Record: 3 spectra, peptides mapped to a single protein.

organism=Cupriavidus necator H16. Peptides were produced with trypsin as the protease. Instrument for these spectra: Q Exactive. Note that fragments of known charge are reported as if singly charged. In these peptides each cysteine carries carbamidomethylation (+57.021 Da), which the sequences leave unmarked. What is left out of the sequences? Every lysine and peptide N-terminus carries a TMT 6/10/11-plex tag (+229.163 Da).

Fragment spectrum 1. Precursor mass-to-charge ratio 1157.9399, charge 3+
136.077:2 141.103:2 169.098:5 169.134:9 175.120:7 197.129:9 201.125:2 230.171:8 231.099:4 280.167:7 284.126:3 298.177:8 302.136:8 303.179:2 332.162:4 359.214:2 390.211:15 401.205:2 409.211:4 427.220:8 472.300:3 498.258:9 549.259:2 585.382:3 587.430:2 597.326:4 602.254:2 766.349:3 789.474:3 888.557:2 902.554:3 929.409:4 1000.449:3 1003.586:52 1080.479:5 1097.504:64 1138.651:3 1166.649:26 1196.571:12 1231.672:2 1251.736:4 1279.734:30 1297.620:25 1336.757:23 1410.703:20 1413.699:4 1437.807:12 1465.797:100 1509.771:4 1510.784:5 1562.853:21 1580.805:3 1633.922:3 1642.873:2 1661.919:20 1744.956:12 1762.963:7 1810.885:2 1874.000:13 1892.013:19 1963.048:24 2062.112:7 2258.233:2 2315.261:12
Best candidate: KTAEDYLGEPVTEAVITVPAYFNDSQR
Reliability: 99%
Labelled peaks: 136.077 [imm Y]; 141.103 [PA-CO internal]; 169.098 [PA internal]; 169.134 [PV-CO internal]; 175.120 [y1]; 197.129 [PV internal]; 201.125 [VT internal]; 230.171 [whole tag]; 231.099 [TE internal]; 280.167 [PVT-H2O internal]; 284.126 [GEP internal]; 298.177 [PVT internal]; 302.136 [TAE internal]; 303.179 [y2]; 332.162 [PAY internal]; 390.211 [y3]; 401.205 [VTEA internal]; 427.220 [EPVT internal]; 498.258 [PVTEA internal]; 549.259 [y9++]; 587.430 [b1]; 597.326 [PVTEAV internal]; 602.254 [y5-NH3]; 766.349 [y6]; 888.557 [b4]; 929.409 [y7]; 1000.449 [y8]; 1003.586 [b5]; 1080.479 [y9-NH3]; 1097.504 [y9]; 1138.651 [a6]; 1166.649 [b6]; 1196.571 [y10]; 1251.736 [a7]; 1279.734 [b7]; 1297.620 [y11]; 1336.757 [b8]; 1410.703 [y12]; 1437.807 [a9]; 1465.797 [b9]; 1509.771 [y13]; 1510.784 [y13 isotope]; 1562.853 [b10]; 1580.805 [y14]; 1633.922 [a11]; 1661.919 [b11]; 1744.956 [b12-H2O]; 1762.963 [b12]; 1810.885 [y16]; 1874.000 [b13-H2O]; 1892.013 [b13]; 1963.048 [b14]; 2062.112 [b15]; 2258.233 [b17-H2O]

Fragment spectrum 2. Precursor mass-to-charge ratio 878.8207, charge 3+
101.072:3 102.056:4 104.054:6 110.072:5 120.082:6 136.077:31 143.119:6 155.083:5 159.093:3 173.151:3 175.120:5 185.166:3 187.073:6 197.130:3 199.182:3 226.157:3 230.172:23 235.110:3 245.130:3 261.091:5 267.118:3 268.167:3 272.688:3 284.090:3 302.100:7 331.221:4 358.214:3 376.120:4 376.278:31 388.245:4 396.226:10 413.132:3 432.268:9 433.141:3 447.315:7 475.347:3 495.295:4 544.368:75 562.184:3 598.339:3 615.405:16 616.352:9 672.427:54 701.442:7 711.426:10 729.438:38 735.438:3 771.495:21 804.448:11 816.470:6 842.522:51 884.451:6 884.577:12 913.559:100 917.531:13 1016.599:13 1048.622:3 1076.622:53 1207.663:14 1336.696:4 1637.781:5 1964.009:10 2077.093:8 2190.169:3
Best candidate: TTPSIIAYMEDGEILVGAPAK
Reliability: 99%
Labelled peaks: 102.056 [imm E]; 104.054 [imm M]; 136.077 [imm Y]; 187.073 [GE internal]; 230.172 [whole tag]; 235.110 [AY internal]; 261.091 [ME internal]; 272.688 [y3++]; 284.090 [EDG-H2O internal]; 302.100 [EDG internal]; 331.221 [b1]; 376.120 [MED internal]; 376.278 [y1]; 432.268 [b2]; 433.141 [MEDG internal]; 447.315 [y2]; 544.368 [y3]; 598.339 [b4-H2O]; 615.405 [y4]; 616.352 [b4]; 672.427 [y5]; 701.442 [a5]; 711.426 [b5-H2O]; 729.438 [b5]; 771.495 [y6]; 842.522 [b6]; 884.577 [y7]; 913.559 [b7]; 1048.622 [a8]; 1076.622 [b8]; 1207.663 [b9]; 1336.696 [b10]

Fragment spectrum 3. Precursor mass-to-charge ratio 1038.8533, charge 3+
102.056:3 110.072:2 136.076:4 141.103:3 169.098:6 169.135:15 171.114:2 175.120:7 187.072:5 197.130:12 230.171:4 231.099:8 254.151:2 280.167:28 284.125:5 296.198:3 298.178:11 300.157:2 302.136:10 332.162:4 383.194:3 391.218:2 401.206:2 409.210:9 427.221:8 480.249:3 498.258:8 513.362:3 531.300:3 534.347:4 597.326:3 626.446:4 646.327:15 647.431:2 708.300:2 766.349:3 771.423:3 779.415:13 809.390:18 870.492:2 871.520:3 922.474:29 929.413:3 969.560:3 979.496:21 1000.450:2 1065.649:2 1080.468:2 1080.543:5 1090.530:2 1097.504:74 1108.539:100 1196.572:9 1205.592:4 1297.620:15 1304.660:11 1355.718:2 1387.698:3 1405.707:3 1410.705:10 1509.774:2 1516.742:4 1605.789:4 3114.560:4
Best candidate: TAEDYLGEPVTEAVITVPAYFNDSQR
Reliability: 99%
Labelled peaks: 102.056 [imm E]; 136.076 [imm Y]; 141.103 [PA-CO internal]; 169.098 [PA internal]; 169.135 [PV-CO internal]; 171.114 [LG internal]; 175.120 [y1]; 187.072 [GE internal]; 197.130 [PV internal]; 230.171 [whole tag]; 231.099 [TE internal]; 280.167 [PVT-H2O internal]; 284.125 [GEP internal]; 298.178 [PVT internal]; 300.157 [LGE internal]; 302.136 [TEA internal]; 332.162 [PAY internal]; 383.194 [GEPV internal]; 401.206 [VTEA internal]; 427.221 [EPVT internal]; 498.258 [PVTEA internal]; 531.300 [b3]; 597.326 [PVTEAV internal]; 646.327 [b4]; 708.300 [PAYFND internal]; 766.349 [y6]; 809.390 [b5]; 922.474 [b6]; 929.413 [y7]; 979.496 [b7]; 1000.450 [y8]; 1080.468 [y9-NH3]; 1080.543 [a8]; 1090.530 [b8-H2O]; 1097.504 [y9]; 1108.539 [b8]; 1196.572 [y10]; 1205.592 [b9]; 1297.620 [y11]; 1304.660 [b10]; 1387.698 [b11-H2O]; 1405.707 [b11]; 1410.705 [y12]; 1509.774 [y13]; 1516.742 [b12-H2O]; 1605.789 [b13]; 3114.560 [p]

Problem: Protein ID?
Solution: Chaperone protein DnaK (dnaK, Q0K757).

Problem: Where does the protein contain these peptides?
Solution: TTPSIIAYMEDGEILVGAPAK (35-55), KTAEDYLGEPVTEAVITVPAYFNDSQR (125-151), TAEDYLGEPVTEAVITVPAYFNDSQR (126-151).

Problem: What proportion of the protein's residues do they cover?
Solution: The peptides cover 48 of the 650 residues, i.e. 7%.